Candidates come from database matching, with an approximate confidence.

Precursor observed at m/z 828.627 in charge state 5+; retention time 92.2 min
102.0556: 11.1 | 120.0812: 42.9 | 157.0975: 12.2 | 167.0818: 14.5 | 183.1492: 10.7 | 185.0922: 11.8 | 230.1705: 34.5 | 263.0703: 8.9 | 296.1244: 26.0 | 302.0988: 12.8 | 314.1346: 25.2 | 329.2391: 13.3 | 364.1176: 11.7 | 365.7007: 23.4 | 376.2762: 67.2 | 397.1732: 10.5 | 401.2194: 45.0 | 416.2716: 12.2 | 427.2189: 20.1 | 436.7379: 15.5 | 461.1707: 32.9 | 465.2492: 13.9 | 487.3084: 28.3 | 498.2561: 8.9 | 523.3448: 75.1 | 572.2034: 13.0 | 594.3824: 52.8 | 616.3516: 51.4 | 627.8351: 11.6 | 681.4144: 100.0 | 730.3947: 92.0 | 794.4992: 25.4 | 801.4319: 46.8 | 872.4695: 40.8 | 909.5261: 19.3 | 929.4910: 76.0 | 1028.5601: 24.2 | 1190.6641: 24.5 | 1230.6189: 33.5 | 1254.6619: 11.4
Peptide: (+229.16)-VSAENAAGVSDPSEILGPLTADDAFVEPTM(+15.99)DLSAFK(+229.16)
Certainty: 90%
Modifications: a TMT 6/10/11-plex tag on the N-terminus, oxidation on M30 and a TMT 6/10/11-plex tag on K36
Formula: C176[13C]8H290N40[15N]2O63S
Monoisotopic mass: 4138.0710 Da
Share of listed intensity explained: 89%
Species: Mus musculus
Neutral mass: 4138.099 Da
Assignments: y1 376.2762, y2 523.3448, y3 594.3824, y4 681.4144, y5 794.4992, y6 909.5261, y9 1254.6619, y9²⁺ 627.8351, b1 329.2391, b2 416.2716, b3 487.3084, b4 616.3516, b5 730.3947, b6 801.4319, b7 872.4695, b8 929.4910, b9 1028.5601, b11 1230.6189, y9-CH4SO 1190.6641, internal GV 157.0975, internal PS-H2O 167.0818, internal PS 185.0922, internal M(+15.99)D 263.0703, internal PSE-H2O 296.1244, internal ADD 302.0988, internal PSE 314.1346, internal TM(+15.99)D 364.1176, internal PSEI 427.2189, internal PTM(+15.99)D 461.1707, internal PLTAD 498.2561, imm(E) 102.0556, imm(F) 120.0812, tag ion 230.1705

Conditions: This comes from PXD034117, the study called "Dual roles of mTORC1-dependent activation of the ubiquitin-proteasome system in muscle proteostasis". The sample originates from Mus musculus. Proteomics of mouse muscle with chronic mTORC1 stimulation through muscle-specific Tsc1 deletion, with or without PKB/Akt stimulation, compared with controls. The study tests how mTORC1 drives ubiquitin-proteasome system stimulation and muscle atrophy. The peptides result from digestion with trypsin. Instrument for these spectra: Q Exactive HF.